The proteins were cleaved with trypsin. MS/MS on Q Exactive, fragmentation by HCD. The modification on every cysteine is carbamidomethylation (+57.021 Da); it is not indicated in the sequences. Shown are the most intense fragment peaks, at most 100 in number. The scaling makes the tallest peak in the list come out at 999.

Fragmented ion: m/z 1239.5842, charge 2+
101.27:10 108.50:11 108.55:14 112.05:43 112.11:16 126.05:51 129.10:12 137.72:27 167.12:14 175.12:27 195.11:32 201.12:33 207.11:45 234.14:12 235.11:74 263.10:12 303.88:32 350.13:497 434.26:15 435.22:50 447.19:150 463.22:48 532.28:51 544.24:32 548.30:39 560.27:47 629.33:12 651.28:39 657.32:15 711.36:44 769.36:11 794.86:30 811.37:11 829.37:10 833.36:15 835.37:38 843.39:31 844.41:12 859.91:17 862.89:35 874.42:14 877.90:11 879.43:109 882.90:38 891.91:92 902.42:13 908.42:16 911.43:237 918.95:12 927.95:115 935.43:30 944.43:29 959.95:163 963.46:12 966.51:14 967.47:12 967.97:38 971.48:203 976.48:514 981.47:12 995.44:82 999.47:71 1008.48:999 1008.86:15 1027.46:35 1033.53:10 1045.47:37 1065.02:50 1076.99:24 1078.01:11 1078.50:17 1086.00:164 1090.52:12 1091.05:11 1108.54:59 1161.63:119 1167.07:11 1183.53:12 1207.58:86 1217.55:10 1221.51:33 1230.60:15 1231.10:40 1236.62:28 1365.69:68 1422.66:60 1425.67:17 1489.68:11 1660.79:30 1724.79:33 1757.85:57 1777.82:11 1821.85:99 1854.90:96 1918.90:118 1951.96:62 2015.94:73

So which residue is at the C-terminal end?
K (lysine).

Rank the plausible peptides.
  SFDIPPPPM[Oxidation]DEKHPYYNSISK [very high, 99%]

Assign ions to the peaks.
y2 234.14
y4 434.26
y5 548.30
y6 711.36
y8 971.48
y9 1108.54
y10 1236.62
y11 1365.69
y14 1724.79
y14++ 862.89
y15 1821.85
y15++ 911.43
y16 1918.90
y16++ 959.95
y17 2015.94
y17++ 1008.48
y18++ 1065.02
b2 235.11
b3 350.13
b4 463.22
b5 560.27
b6 657.32
y1-H2O 129.10
y9-H2O 1090.52
y14-CH4SO 1660.79
y15-CH4SO 1757.85
y15-CH4SO++ 879.43
y15-H2O++ 902.42
y16-CH4SO 1854.90
y16-CH4SO++ 927.95
y17-CH4SO 1951.96
y17-CH4SO++ 976.48
y17-H2O++ 999.47
b13-H2O 1489.68
a2 207.11
a4 435.22
a5 532.28
a6 629.33
prec-CH4SO++ 1207.58
internal-PP-CO 167.12
internal-PP 195.11
internal-SI 201.12
internal-FD 263.10
internal-PPPPM[Oxidation]D 651.28

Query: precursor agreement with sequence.
That is an error of -1.4 ppm, since the calculated m/z is 1239.5859.

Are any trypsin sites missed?
The count is 1, after K12.

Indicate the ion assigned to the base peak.
m/z: 1008.48 | Ion: y17++ | Description: the last 17 residues (PPPPMDEKHPYYNSISK), charge 2+